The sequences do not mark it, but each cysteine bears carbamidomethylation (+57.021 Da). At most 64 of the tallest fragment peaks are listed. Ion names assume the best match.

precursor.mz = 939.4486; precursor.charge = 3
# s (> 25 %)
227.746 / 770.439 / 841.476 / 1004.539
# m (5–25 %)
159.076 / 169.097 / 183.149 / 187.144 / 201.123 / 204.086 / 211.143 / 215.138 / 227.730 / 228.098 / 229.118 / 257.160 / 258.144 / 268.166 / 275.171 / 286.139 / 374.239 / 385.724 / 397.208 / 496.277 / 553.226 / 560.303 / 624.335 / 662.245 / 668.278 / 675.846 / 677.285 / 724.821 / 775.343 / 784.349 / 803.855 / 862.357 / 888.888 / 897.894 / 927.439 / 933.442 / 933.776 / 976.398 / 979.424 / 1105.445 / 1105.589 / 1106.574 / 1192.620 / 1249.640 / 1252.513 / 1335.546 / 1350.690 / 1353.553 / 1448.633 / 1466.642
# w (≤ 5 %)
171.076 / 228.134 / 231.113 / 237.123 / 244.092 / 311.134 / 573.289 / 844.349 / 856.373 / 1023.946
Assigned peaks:
m/z 275.171: y2
m/z 374.239: y3
m/z 560.303: y5
m/z 770.439: y7
m/z 385.724: y7++
m/z 841.476: y8
m/z 1004.539: y9
m/z 1105.589: y10
m/z 1192.620: y11
m/z 1249.640: y12
m/z 1350.690: y13
m/z 675.846: y13++
m/z 229.118: b2
m/z 286.139: b3
m/z 662.245: b6
m/z 862.357: b8
m/z 976.398: b9
m/z 1105.445: b10
m/z 1252.513: b11
m/z 1353.553: b12
m/z 1466.642: b13
m/z 257.160: y2-H2O
m/z 844.349: b8-H2O
m/z 1335.546: b12-H2O
m/z 1448.633: b13-H2O
m/z 201.123: a2
m/z 258.144: a3
m/z 933.442: parent-H2O+++
m/z 933.776: parent-NH3+++
m/z 159.076: int TG
m/z 169.097: int AP
m/z 183.149: int PI-CO
m/z 187.144: int TI-CO
m/z 211.143: int PI
m/z 215.138: int TI
m/z 228.134: int LN
m/z 244.092: int NE
m/z 268.166: int PIG
m/z 397.208: int PIGE
m/z 496.277: int PIGEV
m/z 624.335: int PIGEVQ
Candidate peptides:
#1 VEGDTCSLNEFTITGSTYAPIGEVQK, almost certain
Formula: C121H190N30O45S; Monoisotopic mass: 2815.3222 Da; Precursor mass error: +0.6 ppm; Intensity explained: 72%; Bond coverage: 18 of 25; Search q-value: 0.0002; Observed mass: 2815.324 Da; Residues whose order the peaks leave open: V1-E2, D4-C6, S7-L8, P20-I21, G22-E23, Q25-K26

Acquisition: Digestion of the proteins employed trypsin. Fragmentation = HCD.